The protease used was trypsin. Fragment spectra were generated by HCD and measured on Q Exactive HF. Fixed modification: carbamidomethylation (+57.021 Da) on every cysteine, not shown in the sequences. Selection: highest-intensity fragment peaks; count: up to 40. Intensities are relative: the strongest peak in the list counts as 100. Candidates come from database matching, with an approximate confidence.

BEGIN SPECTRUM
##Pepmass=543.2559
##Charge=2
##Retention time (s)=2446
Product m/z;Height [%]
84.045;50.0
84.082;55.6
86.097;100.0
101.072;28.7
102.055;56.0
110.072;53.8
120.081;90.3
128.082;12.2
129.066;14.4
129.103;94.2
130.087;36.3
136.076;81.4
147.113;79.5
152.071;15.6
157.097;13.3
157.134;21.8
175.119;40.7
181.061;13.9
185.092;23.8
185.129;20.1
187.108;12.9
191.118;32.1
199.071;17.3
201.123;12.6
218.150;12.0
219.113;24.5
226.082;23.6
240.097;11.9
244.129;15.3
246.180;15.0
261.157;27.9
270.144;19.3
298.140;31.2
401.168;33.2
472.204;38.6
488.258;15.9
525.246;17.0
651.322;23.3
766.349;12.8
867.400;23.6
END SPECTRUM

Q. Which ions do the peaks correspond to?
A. 175.119 -> y1; 488.258 -> y4; 651.322 -> y5; 766.349 -> y6; 867.400 -> y7; 219.113 -> b2; 191.118 -> a2; 84.045 -> imm. Q-NH3; 101.072 -> imm. Q; 120.081 -> imm. F; 136.076 -> imm. Y

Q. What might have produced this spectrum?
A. FATDYAQNR
P(correct): 0.99

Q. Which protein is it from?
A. AT-rich interactive domain-containing protein arid-1 (arid-1, A0A0K3AXH1, Caenorhabditis elegans), residues 583 to 591.